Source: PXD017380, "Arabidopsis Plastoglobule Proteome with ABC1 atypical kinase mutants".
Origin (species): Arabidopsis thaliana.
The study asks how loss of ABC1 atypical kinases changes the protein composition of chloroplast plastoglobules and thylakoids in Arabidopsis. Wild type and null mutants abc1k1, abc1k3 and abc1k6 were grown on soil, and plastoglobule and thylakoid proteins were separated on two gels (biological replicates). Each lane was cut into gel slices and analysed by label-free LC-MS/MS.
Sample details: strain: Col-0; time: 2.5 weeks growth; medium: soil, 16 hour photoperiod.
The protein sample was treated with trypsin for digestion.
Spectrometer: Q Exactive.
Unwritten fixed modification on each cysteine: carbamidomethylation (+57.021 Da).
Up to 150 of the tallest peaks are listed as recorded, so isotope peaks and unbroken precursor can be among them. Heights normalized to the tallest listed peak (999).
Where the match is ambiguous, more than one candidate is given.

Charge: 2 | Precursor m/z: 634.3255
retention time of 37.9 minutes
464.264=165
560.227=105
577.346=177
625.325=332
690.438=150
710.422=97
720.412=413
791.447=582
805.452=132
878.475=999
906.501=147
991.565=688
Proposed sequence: EM(+15.99)LSAIFDVAR
Certainty: high, 90%
Intensity explained: 76% | Measured neutral mass: 1266.636 Da
Labelled peaks: 720.412 is y6 | 791.447 is y7 | 878.475 is y8 | 991.565 is y9 | 625.325 is precursor-H2O^2+